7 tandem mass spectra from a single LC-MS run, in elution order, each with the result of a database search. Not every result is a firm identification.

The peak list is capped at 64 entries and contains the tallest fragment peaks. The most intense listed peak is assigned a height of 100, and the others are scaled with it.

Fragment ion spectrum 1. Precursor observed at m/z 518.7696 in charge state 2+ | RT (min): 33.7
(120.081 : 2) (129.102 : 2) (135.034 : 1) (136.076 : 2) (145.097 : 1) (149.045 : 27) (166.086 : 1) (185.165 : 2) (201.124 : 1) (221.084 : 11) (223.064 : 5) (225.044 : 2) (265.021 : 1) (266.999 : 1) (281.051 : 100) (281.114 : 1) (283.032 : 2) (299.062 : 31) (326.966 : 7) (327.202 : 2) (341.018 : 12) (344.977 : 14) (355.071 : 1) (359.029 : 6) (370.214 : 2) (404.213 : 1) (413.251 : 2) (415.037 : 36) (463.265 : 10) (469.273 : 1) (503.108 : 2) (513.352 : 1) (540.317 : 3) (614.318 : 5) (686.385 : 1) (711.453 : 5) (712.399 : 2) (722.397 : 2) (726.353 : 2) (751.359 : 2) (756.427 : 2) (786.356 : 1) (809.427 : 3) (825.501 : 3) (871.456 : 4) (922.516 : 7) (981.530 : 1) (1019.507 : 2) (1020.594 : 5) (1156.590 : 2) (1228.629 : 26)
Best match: KPTTQISDF - 0.30
Peak assignments:
y1: 166.09
y2: 281.11
b3: 327.20
b7: 756.43
b8: 871.46
imm(F): 120.08

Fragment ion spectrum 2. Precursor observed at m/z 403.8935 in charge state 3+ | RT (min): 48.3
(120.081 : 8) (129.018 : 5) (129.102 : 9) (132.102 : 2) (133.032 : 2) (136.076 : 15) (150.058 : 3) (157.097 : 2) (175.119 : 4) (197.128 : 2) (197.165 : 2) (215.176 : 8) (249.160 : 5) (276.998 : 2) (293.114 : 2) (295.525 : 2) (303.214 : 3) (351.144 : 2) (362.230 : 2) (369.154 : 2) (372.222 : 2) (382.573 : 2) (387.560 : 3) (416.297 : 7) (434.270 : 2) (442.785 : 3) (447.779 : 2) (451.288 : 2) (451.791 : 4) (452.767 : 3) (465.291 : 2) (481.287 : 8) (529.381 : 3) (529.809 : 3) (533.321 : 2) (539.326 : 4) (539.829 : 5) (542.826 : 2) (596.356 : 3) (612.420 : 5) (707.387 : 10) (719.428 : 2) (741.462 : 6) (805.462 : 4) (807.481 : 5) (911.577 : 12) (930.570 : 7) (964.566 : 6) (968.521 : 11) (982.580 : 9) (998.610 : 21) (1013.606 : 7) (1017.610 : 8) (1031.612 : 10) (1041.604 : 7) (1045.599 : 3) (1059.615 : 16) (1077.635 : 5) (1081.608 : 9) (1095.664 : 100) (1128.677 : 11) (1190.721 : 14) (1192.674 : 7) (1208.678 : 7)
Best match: unknown
Seems to contain ions of: KLYEM[Oxidation]ILKR/3 at m/z 403.91, with y1 175.12, y2 303.21, y3 416.30, y4 529.38, y6 805.46, y7 968.52, y8 1081.61

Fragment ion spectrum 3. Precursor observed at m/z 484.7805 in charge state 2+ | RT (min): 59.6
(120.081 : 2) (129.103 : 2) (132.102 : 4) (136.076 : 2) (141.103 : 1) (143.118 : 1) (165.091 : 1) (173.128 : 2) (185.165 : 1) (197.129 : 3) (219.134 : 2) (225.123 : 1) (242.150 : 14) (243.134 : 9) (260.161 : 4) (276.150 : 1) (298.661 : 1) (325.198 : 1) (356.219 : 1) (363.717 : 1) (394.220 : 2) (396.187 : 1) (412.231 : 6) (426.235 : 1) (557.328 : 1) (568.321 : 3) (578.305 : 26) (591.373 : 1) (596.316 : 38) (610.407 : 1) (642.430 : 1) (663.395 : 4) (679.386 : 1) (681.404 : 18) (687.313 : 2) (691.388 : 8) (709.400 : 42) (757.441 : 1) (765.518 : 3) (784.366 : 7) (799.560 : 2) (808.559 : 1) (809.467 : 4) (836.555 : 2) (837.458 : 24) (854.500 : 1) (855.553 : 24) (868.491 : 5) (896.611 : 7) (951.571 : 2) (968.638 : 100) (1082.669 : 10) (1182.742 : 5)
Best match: RPASPSLQL - 0.90
Calculated monoisotopic mass: 967.5451 Da | Mass error: +1.4 ppm | Bond coverage: 5 of 8 | Protein match: RelA-associated inhibitor (PPP1R13L, Q8WUF5) | Residues whose order the peaks leave open: R1-A3, P5-S6
Peak assignments:
y1: 132.10
y2: 260.16
y5: 557.33
b3: 325.20
b4: 412.23
b6: 596.32
b6 2+: 298.66
b7: 709.40
b8: 837.46
y2-H2O: 242.15
y2-NH3: 243.13
y3-NH3: 356.22
b4-H2O: 394.22
b6-H2O: 578.31
b7-H2O: 691.39
a6: 568.32
a7: 681.40
a8: 809.47
int PSLQ: 426.24

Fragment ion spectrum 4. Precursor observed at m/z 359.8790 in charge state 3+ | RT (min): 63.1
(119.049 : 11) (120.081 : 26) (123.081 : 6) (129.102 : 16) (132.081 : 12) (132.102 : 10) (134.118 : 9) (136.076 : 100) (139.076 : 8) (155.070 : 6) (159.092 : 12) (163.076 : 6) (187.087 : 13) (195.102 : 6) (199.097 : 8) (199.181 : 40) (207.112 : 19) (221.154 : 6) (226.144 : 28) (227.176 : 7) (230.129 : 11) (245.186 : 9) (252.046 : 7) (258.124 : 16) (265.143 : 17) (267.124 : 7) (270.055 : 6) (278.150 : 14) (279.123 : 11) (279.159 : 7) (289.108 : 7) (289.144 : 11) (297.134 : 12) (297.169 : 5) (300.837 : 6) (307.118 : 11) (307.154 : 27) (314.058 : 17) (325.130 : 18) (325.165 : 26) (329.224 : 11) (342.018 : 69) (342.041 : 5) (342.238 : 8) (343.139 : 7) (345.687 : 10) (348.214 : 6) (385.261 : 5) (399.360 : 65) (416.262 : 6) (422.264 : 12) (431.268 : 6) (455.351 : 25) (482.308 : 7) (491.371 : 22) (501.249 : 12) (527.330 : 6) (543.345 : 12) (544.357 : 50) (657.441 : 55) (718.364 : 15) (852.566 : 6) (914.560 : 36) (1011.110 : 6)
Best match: YAWIKRQL - 0.99
Calculated monoisotopic mass: 1076.6131 Da | Mass error: +1.9 ppm | Bond coverage: 6 of 7 | Protein match: Vacuolar protein sorting-associated protein 53 homolog (VPS53, Q5VIR6) | Residues whose order the peaks leave open: R6-Q7
Peak assignments:
y1: 132.10
y3: 416.26
y4: 544.36
y5: 657.44
y5 2+: 329.22
y6 2+: 422.26
y7: 914.56
y4-NH3: 527.33
a2: 207.11
imm(Y): 136.08
imm(W): 159.09

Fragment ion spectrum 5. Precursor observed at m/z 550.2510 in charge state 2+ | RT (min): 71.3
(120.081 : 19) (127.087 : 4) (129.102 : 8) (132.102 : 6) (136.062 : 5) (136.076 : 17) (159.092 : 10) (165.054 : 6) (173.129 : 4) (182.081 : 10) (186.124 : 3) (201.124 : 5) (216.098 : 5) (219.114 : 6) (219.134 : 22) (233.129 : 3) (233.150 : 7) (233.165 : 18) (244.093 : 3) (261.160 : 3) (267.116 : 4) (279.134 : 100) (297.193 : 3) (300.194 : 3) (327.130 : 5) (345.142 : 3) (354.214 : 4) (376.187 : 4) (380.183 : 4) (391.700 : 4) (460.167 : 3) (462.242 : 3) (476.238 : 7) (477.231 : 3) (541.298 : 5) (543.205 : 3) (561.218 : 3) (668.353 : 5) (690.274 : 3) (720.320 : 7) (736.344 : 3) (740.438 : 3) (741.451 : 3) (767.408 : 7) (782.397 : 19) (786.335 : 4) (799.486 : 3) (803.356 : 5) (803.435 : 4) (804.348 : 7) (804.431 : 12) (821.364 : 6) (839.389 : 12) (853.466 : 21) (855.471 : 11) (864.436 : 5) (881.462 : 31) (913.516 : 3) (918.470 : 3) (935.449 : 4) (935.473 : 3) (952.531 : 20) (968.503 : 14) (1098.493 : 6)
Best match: FLDTNETPY - 0.95
Calculated monoisotopic mass: 1098.4870 Da | Mass error: +0.4 ppm | Bond coverage: 6 of 8 | Protein match: X-ray repair cross-complementing protein 5 (XRCC5, P13010) | Residues whose order the peaks leave open: F1-L2, N5-E6
Peak assignments:
y1: 182.08
y2: 279.13
y3: 380.18
b2: 261.16
b3: 376.19
b4: 477.23
b6: 720.32
b7: 821.36
b7-H2O: 803.36
b7-NH3: 804.35
a2: 233.17
int TNE-H2O: 327.13
int TNE: 345.14
int DTNE: 460.17
imm(F): 120.08
imm(Y): 136.08
Likely interfering peptide: GPAKWQNVSL/2 at m/z 550.30, with y1 132.10, y2 219.13, b4 354.21, b6 668.35, b7 782.40, b8 881.46

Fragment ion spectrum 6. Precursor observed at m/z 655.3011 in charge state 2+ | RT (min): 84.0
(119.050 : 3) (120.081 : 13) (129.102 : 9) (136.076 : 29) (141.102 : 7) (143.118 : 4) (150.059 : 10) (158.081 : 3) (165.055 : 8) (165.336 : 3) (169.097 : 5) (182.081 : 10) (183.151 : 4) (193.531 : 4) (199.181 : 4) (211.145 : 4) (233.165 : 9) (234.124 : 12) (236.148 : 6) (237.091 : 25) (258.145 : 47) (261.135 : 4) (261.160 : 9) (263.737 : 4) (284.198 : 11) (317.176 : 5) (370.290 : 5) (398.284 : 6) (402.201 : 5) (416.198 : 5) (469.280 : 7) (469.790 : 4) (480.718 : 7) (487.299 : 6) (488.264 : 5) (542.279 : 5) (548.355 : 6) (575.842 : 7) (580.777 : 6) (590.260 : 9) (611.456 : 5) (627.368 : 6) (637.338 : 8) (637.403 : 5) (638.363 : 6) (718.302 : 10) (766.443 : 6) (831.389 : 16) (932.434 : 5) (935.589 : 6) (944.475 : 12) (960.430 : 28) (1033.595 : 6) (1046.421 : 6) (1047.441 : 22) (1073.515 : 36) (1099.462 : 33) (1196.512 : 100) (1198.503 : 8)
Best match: IPMDRSMLESM - 0.95
Calculated monoisotopic mass: 1308.5876 Da | Mass error: +0.0 ppm | Bond coverage: 6 of 10 | Protein match: Zinc finger MYM-type protein 3 (ZMYM3, Q14202) | Residues whose order the peaks leave open: M3-M7
Peak assignments:
y1: 150.06
y2: 237.09
y9: 1099.46
y10: 1196.51
b2: 211.15
b7: 831.39
b7 2+: 416.20
b8: 944.48
b9: 1073.52
b10 2+: 580.78
a2: 183.15
int RSML: 488.26
int PMDRSM: 718.30

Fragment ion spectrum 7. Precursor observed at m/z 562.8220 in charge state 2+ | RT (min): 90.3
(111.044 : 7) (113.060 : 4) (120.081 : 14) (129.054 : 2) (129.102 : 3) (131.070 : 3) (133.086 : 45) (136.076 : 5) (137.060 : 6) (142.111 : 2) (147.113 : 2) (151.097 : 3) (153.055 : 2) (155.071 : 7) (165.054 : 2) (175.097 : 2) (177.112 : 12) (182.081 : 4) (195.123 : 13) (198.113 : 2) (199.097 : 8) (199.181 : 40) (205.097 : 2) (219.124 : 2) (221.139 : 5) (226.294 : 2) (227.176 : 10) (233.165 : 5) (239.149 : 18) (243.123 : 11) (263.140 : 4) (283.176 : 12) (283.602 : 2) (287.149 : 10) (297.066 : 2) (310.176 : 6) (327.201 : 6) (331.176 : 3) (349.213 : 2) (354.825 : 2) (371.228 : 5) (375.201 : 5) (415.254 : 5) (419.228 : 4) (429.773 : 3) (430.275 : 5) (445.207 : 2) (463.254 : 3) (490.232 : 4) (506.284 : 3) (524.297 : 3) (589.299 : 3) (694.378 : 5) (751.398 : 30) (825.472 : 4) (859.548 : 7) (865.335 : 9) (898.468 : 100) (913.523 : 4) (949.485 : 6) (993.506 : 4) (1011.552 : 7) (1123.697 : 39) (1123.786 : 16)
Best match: LLFGADVVYK - 0.95
Calculated monoisotopic mass: 1123.6277 Da | Mass error: +1.5 ppm | Bond coverage: 6 of 9 | Protein match: Bactericidal permeability-increasing protein (BPI, P17213) | Residues whose order the peaks leave open: A5-V8
Peak assignments:
y1: 147.11
y2: 310.18
y6: 694.38
y7: 751.40
y8: 898.47
y9: 1011.55
y9 2+: 506.28
b2: 227.18
y1-H2O: 129.10
a2: 199.18
imm(F): 120.08
imm(Y): 136.08

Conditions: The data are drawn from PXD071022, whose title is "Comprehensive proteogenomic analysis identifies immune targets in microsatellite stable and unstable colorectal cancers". Sample organism: Homo sapiens. Recorded for this sample: material: primary tumor tissue (colon); clinical group: colorectal adenocarcinoma; extract: HLA class I peptides (W6/32 immunoprecipitation). No protease was used to prepare these peptides. MS used: Orbitrap Ascend.